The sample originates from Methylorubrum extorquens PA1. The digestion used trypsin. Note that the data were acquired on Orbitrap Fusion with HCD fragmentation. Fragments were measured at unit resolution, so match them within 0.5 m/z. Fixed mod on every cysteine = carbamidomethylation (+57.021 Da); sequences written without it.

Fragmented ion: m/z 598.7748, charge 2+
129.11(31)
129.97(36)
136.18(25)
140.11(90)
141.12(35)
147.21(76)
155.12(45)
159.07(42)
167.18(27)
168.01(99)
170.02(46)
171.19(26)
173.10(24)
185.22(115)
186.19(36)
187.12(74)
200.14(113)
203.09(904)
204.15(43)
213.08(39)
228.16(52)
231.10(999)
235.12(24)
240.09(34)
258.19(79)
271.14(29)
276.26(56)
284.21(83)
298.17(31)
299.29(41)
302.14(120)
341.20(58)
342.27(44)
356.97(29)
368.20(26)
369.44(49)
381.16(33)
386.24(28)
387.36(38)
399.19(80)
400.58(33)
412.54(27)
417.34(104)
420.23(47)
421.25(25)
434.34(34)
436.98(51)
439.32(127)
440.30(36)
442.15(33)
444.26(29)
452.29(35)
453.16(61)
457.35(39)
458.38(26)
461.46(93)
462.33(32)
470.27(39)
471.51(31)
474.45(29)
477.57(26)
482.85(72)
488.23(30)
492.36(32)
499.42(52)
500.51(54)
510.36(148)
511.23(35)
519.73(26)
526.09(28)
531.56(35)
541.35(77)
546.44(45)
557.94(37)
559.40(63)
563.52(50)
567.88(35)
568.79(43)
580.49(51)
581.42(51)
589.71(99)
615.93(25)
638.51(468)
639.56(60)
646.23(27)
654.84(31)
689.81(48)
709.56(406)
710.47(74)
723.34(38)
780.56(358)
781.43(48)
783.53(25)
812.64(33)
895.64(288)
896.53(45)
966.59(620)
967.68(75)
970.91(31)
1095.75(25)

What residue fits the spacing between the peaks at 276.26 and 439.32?
The two peaks differ by 163.06; this matches tyrosine (Y), residue mass 163.06.

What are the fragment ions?
- y1 +K, 147.21
- y2 +E, 276.26
- y3 +Y, 439.32
- y4 +A, 510.36
- y5 +A, 581.42
- y6 +G, 638.51
- y7 +A, 709.56
- y8 +A, 780.56
- y9 +D, 895.64
- y10 +A, 966.59
- b2 +TE, 231.10
- b3 +A, 302.14
- b4 +D, 417.34
- b5 +A, 488.23
- b6 +A, 559.40
- y4-H2O, 492.36
- b3-H2O, 284.21
- b4-H2O, 399.19
- b5-H2O, 470.27
- b6-H2O, 541.35
- a2, 203.09
- precursor-H2O 2+, 589.71
- immonium Y, 136.18
- y3 13C, 440.30
- y4 13C, 511.23
- y6 13C, 639.56
- y7 13C, 710.47
- y8 13C, 781.43
- y9 13C, 896.53
- y10 13C, 967.68

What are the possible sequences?
TEADAAGAAYEK (confidence 99%)

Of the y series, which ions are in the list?
y1, y2, y3, y4, y5, y6, y7, y8, y9 and y10.

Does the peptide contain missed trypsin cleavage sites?
It has none.